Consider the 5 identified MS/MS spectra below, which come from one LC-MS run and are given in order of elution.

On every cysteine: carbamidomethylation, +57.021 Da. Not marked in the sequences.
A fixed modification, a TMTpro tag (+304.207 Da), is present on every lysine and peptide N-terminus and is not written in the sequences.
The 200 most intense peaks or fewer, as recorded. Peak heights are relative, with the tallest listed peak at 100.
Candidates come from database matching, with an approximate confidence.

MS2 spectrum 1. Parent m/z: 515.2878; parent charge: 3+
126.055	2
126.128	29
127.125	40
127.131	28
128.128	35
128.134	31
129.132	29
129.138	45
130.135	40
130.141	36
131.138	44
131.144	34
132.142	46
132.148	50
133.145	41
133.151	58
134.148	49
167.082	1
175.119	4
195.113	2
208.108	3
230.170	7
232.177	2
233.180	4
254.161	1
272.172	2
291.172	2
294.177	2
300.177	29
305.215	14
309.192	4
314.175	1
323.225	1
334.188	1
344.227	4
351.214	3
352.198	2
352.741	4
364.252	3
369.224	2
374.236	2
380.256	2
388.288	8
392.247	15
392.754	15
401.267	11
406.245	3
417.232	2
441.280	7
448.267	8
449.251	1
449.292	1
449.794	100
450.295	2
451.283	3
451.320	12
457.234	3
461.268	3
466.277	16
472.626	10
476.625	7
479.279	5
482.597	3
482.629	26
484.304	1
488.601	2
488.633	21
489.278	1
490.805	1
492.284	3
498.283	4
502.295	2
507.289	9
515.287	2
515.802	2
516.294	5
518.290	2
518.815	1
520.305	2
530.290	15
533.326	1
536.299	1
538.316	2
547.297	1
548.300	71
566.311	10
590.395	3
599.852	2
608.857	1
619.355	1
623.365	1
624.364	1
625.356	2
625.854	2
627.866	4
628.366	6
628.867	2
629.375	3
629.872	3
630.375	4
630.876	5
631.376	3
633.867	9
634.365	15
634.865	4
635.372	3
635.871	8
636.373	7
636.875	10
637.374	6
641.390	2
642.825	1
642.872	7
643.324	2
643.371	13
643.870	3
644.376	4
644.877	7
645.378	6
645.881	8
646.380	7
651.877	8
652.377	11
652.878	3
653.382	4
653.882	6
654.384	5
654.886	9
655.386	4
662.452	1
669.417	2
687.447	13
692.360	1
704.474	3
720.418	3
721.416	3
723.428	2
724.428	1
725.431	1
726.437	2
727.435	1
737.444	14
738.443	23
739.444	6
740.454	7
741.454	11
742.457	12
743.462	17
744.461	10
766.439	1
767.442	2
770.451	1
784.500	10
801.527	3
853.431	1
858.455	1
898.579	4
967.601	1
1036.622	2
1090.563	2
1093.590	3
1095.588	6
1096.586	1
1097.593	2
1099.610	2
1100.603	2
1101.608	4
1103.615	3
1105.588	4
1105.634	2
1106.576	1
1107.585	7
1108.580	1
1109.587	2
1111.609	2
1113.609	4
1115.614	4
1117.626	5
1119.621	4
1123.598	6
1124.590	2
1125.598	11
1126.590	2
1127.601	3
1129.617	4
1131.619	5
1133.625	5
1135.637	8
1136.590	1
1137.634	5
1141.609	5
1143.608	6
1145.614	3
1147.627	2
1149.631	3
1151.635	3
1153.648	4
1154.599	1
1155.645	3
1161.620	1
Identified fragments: y1 +K 451.320; y3 +PR 704.474; y3(2+) 352.741; y4 +P 801.527; y4(2+) 401.267; y5 +P 898.579; y5(2+) 449.794; b1 +S 392.247; b2 +S 479.279; y2-NH3 590.395; y3-NH3 687.447; y3-NH3(2+) 344.227; y4-NH3 784.500; y4-NH3(2+) 392.754; y5-NH3(2+) 441.280; y6-H3PO4 967.601; y6-H3PO4(2+) 484.304; b2-H2O 461.268; b3-H3PO4 548.300; b7-H3PO4(2+) 498.283; a1 364.252; a2 451.283; p-H3PO4(3+) 482.629; p(3+) 515.287; internal PPR 351.214; internal PPPR 448.267; cleaved tag 305.215; reporter ion 126.128; reporter ion 127.125; reporter ion 127.131; reporter ion 128.128; reporter ion 128.134; reporter ion 129.132; reporter ion 129.138; reporter ion 130.135; reporter ion 130.141; reporter ion 131.138; reporter ion 131.144; reporter ion 132.142; reporter ion 132.148; reporter ion 133.145; reporter ion 133.151; reporter ion 134.148; y5(2+) isotope 450.295
Top hit: SSS[Phospho]PPPRK, firm

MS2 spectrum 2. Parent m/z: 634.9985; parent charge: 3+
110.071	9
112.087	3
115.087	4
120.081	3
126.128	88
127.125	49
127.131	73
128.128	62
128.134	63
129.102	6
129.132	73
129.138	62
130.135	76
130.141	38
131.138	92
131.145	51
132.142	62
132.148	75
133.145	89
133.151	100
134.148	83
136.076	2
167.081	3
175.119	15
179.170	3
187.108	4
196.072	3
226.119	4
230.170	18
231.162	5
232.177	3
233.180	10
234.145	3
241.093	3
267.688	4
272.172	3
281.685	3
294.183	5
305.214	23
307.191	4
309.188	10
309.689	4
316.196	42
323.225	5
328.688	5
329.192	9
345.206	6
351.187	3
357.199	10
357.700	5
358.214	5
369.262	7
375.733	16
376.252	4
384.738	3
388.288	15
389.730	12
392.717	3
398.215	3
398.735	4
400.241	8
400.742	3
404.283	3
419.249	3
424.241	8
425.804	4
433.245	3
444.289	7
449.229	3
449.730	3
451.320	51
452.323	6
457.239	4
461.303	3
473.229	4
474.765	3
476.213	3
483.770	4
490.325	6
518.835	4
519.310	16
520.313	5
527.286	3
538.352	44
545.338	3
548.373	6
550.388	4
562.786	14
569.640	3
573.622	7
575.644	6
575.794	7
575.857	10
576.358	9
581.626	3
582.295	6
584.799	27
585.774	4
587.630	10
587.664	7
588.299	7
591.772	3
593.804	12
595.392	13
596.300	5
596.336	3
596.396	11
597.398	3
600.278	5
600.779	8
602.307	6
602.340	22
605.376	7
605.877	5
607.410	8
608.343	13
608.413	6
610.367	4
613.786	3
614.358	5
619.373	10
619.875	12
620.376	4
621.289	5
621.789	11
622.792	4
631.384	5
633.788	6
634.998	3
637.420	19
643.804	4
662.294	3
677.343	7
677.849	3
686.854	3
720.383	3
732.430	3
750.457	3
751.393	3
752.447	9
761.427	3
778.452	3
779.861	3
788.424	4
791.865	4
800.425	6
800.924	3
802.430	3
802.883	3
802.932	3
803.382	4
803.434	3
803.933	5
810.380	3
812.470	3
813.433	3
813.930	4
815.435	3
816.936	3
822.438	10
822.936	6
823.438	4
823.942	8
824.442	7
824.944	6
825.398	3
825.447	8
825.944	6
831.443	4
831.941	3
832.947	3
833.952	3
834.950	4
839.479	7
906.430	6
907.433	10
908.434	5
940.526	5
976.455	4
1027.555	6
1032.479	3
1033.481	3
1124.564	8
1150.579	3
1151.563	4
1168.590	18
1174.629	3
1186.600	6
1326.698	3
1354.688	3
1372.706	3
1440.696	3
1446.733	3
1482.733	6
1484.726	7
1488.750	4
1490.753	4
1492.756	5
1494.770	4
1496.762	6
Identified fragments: y1 +K 451.320; y2 +S 538.352; y3 +V 637.420; y4 +D 752.447; y5 +S 839.479; y6 +T 940.526; y7 +S 1027.555; y8 +F 1174.629; b1(2+) +R 231.162; b2(2+) +T 281.685; b2-NH3 545.338; b3-H3PO4 631.384; b3-H3PO4(2+) 316.196; b4-H3PO4 778.452; b4-H3PO4(2+) 389.730; b5-H3PO4(2+) 433.245; b5-H2O(2+) 473.229; b6-H3PO4(2+) 483.770; b7-H3PO4(2+) 527.286; b8-H3PO4 1168.590; b8-H3PO4(2+) 584.799; b10-H3PO4 1354.688; p-H3PO4(3+) 602.340; p(3+) 634.998; Imm-R-NH3 112.087; Imm-F 120.081; cleaved tag 305.214; reporter ion 126.128; reporter ion 127.125; reporter ion 127.131; reporter ion 128.128; reporter ion 128.134; reporter ion 129.132; reporter ion 129.138; reporter ion 130.135; reporter ion 130.141; reporter ion 131.138; reporter ion 131.145; reporter ion 132.142; reporter ion 132.148; reporter ion 133.145; reporter ion 133.151; reporter ion 134.148; y1 isotope 452.323
Top hit: RTS[Phospho]FSTSDVSK, good; RT[Phospho]SFSTSDVSK, speculative

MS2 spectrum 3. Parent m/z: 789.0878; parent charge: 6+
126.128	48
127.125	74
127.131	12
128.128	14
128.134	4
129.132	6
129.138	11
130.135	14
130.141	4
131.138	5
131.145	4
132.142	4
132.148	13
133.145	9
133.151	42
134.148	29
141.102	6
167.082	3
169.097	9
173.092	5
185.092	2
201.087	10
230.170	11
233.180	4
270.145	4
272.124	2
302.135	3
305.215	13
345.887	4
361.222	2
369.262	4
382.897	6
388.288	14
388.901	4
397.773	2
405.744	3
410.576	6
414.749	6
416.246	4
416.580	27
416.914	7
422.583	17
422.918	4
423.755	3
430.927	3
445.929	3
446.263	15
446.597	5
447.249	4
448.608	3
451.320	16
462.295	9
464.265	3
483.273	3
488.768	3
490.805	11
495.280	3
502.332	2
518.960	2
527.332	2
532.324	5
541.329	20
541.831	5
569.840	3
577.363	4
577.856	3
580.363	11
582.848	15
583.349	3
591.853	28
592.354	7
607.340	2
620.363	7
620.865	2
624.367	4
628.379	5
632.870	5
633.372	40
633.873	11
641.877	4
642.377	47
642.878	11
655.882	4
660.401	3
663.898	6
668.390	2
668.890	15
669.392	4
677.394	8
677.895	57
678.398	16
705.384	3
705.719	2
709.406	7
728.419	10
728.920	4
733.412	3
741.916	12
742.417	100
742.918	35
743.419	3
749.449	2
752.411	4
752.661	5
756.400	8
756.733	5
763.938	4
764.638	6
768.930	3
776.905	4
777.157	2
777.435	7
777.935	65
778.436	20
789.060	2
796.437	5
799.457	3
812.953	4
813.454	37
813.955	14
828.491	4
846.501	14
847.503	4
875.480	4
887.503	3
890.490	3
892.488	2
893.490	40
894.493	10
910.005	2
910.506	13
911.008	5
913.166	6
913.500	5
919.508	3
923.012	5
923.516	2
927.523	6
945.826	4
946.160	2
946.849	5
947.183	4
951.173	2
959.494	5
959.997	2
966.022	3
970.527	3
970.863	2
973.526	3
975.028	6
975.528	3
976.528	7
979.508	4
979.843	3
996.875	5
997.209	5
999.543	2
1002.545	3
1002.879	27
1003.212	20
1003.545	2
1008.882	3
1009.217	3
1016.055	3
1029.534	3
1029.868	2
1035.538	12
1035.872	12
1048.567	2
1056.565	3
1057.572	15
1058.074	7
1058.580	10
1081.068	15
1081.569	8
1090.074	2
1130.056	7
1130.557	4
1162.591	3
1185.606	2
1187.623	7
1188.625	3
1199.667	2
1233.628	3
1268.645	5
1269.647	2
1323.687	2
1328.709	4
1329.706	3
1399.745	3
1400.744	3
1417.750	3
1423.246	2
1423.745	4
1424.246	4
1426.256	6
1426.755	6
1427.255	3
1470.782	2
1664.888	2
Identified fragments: y1 +K 451.320; y2 +E 580.363; y3 +E 709.406; y4 +S 796.437; y5 +P 893.490; y5(2+) 447.249; y12(2+) 959.494; y15(2+) +PDE 1130.056; y18(3+) +GSK 945.826; y19(3+) +T 979.508; y21(3+) +PA 1035.538; b1(2+) +K 369.262; b2(2+) +G 397.773; b3(2+) +E 462.295; b4(2+) +G 490.805; b5(2+) +T 541.329; b6(2+) +T 591.853; b7(2+) +T 642.377; b8(2+) +A 677.895; b9(2+) +E 742.417; b10(2+) +A 777.935; b11(2+) +A 813.454; b15(2+) 976.528; b21(3+) 970.527; y5-H2O 875.480; y6-H3PO4(2+) 488.768; y8-H3PO4 1162.591; y9-H3PO4 1233.628; y12-H3PO4(2+) 910.506; y13-H3PO4(2+) 975.028; y15-H3PO4(2+) 1081.068; b5-H2O(2+) 532.324; b6-H2O(2+) 582.848; b7-H2O(2+) 633.372; b8-H2O(2+) 668.890; b9-H2O(2+) 733.412; b10-H2O(2+) 768.930; internal AP-CO 141.102; internal PS-H2O 167.082; internal AP 169.097; internal TA 173.092; internal PS 185.092; internal AE 201.087; internal PAT 270.145; internal AEA 272.124; internal TAE 302.135; internal GSK 577.363; internal PATGSK 846.501; cleaved tag 305.215; reporter ion 126.128; reporter ion 127.125; reporter ion 127.131; reporter ion 128.128; reporter ion 128.134; reporter ion 129.132; reporter ion 129.138; reporter ion 130.135; reporter ion 130.141; reporter ion 131.138; reporter ion 131.145; reporter ion 132.142; reporter ion 132.148; reporter ion 133.145; reporter ion 133.151; reporter ion 134.148; b5(2+) isotope 541.831; b6-H2O(2+) isotope 583.349; b6(2+) isotope 592.354; b7-H2O(2+) isotope 633.873; b7(2+) isotope 642.878; b8-H2O(2+) isotope 669.392; b8(2+) isotope 678.398; b9(2+) isotope 742.918; b9(2+) 2nd isotope 743.419; b10(2+) isotope 778.436; b11(2+) isotope 813.955; internal PATGSK isotope 847.503; y5 isotope 894.493; y12-H3PO4(2+) isotope 911.008; y18(3+) isotope 946.160; y12(2+) isotope 959.997; b21(3+) isotope 970.863; y13-H3PO4(2+) isotope 975.528; y19(3+) isotope 979.843; y21(3+) isotope 1035.872; y15-H3PO4(2+) isotope 1081.569; y15(2+) isotope 1130.557
Top hit: KGEGTTTAEAAPATGSKPDEPGKAGET[Phospho]PSEEK, firm

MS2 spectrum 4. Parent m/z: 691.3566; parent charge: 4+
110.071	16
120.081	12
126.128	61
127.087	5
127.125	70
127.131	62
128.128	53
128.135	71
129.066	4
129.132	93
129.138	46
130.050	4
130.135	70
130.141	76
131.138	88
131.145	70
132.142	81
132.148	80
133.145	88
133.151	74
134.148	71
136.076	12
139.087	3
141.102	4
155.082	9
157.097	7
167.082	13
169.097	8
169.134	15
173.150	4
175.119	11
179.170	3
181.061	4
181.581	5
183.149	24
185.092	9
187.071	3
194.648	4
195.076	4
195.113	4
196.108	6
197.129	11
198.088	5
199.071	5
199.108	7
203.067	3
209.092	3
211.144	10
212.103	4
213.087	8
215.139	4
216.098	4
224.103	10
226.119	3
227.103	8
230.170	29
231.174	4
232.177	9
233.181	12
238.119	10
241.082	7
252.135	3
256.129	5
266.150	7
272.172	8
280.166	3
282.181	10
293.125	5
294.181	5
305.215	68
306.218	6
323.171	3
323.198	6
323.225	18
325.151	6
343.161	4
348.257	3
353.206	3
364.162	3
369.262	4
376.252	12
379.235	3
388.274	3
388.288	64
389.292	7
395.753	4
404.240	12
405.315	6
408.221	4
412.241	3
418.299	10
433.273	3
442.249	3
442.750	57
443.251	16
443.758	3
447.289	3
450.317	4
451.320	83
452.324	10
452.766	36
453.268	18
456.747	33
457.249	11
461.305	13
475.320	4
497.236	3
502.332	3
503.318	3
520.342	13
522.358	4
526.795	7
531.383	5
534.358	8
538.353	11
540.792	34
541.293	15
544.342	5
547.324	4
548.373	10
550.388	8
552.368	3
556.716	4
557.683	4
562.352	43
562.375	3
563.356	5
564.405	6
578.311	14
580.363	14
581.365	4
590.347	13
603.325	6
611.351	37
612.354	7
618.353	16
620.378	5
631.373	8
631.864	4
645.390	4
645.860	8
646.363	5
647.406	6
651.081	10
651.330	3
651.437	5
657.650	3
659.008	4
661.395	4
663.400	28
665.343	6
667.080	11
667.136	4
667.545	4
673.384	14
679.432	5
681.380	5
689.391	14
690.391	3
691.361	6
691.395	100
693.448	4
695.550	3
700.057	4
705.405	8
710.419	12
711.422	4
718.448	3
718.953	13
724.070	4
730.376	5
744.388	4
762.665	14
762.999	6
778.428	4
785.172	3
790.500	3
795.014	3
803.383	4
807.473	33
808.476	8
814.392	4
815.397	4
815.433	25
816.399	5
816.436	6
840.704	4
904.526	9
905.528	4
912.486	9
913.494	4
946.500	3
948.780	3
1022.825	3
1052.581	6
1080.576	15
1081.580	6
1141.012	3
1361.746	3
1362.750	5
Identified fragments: y1 +K 451.320; y2 +C 611.351; y3 +V 710.419; y4 +P 807.473; y4(2+) 404.240; y5 +P 904.526; y5(2+) 452.766; b1 +A 376.252; b2 +A 447.289; b5 +GGG 618.353; b6 +A 689.391; b8-H3PO4 815.433; b9-H3PO4 912.486; b11-H3PO4 1080.576; b14-H3PO4 1361.746; a1 348.257; a6 661.395; p(4+) 691.361; internal ASG-H2O 198.088; internal ASG 216.098; internal APS-H2O 238.119; internal GPP 252.135; internal APS 256.129; internal PPA 266.150; internal APL 282.181; internal PPV 294.181; internal PSAS 343.161; internal PAPL 379.235; internal PSASGP 497.236; internal PPAPLA 547.324; cleaved tag 305.215; reporter ion 126.128; reporter ion 127.125; reporter ion 127.131; reporter ion 128.128; reporter ion 128.135; reporter ion 129.132; reporter ion 129.138; reporter ion 130.135; reporter ion 130.141; reporter ion 131.138; reporter ion 131.145; reporter ion 132.142; reporter ion 132.148; reporter ion 133.145; reporter ion 133.151; reporter ion 134.148; cleaved tag isotope 306.218; y1 isotope 452.324; y5(2+) isotope 453.268; y2 isotope 612.354; b6 isotope 690.391; y3 isotope 711.422; y4 isotope 808.476; b8-H3PO4 isotope 816.436; y5 isotope 905.528; b9-H3PO4 isotope 913.494; b11-H3PO4 isotope 1081.580; b14-H3PO4 isotope 1362.750
Top hit: AAGGGAGS[Phospho]PPAPLAPSASGPPVCK, good

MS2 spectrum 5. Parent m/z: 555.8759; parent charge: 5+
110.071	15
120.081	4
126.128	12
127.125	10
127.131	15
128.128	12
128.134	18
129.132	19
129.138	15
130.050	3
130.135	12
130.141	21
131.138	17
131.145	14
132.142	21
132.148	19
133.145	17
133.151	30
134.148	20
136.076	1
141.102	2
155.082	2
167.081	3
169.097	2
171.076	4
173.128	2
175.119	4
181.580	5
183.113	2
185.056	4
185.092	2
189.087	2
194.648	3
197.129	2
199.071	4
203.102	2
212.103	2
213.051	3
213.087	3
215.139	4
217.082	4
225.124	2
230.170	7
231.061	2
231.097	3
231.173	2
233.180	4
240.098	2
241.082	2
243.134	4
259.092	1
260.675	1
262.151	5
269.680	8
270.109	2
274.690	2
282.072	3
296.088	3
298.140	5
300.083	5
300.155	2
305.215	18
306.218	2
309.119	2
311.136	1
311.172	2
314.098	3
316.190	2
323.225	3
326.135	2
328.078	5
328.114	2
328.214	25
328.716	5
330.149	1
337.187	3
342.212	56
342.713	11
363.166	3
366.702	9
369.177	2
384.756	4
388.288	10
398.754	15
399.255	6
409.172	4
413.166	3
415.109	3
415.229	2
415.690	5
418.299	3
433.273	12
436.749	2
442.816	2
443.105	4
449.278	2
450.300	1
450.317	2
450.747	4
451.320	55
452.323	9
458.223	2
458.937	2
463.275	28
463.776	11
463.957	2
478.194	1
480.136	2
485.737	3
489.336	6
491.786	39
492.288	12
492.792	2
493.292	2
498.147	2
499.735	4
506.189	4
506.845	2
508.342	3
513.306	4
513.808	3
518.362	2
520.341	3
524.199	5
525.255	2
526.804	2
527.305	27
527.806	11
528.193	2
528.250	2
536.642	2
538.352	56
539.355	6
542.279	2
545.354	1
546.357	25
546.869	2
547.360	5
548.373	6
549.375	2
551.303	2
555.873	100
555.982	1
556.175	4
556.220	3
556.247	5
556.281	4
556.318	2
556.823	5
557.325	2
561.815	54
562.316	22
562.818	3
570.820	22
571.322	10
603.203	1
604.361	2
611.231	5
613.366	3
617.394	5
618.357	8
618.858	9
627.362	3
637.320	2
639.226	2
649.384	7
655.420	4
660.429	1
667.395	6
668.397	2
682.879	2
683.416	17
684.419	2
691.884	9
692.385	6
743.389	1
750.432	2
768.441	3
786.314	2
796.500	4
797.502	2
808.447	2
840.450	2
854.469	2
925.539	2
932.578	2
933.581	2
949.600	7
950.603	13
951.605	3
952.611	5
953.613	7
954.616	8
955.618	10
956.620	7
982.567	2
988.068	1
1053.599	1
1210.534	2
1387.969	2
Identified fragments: y1 +K 451.320; y2 +S 538.352; y2(2+) 269.680; y3 +E 667.395; y4 +T 768.441; b1 +Q 433.273; b2 +L 546.357; b3 +H 683.416; b3(2+) 342.212; b4 +L 796.500; b4(2+) 398.754; b5 +E 925.539; b5(2+) 463.275; b6 +G 982.567; b6(2+) 491.786; b7 +A 1053.599; b7(2+) 527.305; b8(2+) +S 570.820; b9(2+) +L 627.362; b10(2+) +E 691.884; y2-H2O 520.341; y2-H2O(2+) 260.675; y3-H2O 649.384; y4-H2O 750.432; b8-H2O(2+) 561.815; b9-H2O(2+) 618.357; b10-H2O(2+) 682.879; b13-H3PO4(2+) 840.450; a2 518.362; a3 655.420; internal DT-CO 189.087; internal DT-H2O 199.071; internal TE-CO 203.102; internal TE-H2O 213.087; internal LE-CO 215.139; internal DT 217.082; internal LE-H2O 225.124; internal DD 231.061; internal TE 231.097; internal LE 243.134; internal LEG 300.155; Imm-H 110.071; cleaved tag 305.215; reporter ion 126.128; reporter ion 127.125; reporter ion 127.131; reporter ion 128.128; reporter ion 128.134; reporter ion 129.132; reporter ion 129.138; reporter ion 130.135; reporter ion 130.141; reporter ion 131.138; reporter ion 131.145; reporter ion 132.142; reporter ion 132.148; reporter ion 133.145; reporter ion 133.151; reporter ion 134.148; cleaved tag isotope 306.218; b3(2+) isotope 342.713; b4(2+) isotope 399.255; y1 isotope 452.323; b5(2+) isotope 463.776; b6(2+) isotope 492.288; b6(2+) 2nd isotope 492.792; b7(2+) isotope 527.806; y2 isotope 539.355; b2 isotope 547.360; b8-H2O(2+) isotope 562.316; b8-H2O(2+) 2nd isotope 562.818; b8(2+) isotope 571.322; b9-H2O(2+) isotope 618.858; y3 isotope 668.397; b3 isotope 684.419; b10(2+) isotope 692.385; b4 isotope 797.502
Top hit: QLHLEGASLELS[Phospho]DDDTESK, good; QLHLEGAS[Phospho]LELSDDDTESK, speculative

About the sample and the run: The sample is from Homo sapiens. Recorded for this sample: material: cortical organoids. Proteins were proteolysed with trypsin. Which instrument and fragmentation? Orbitrap Fusion Lumos and HCD.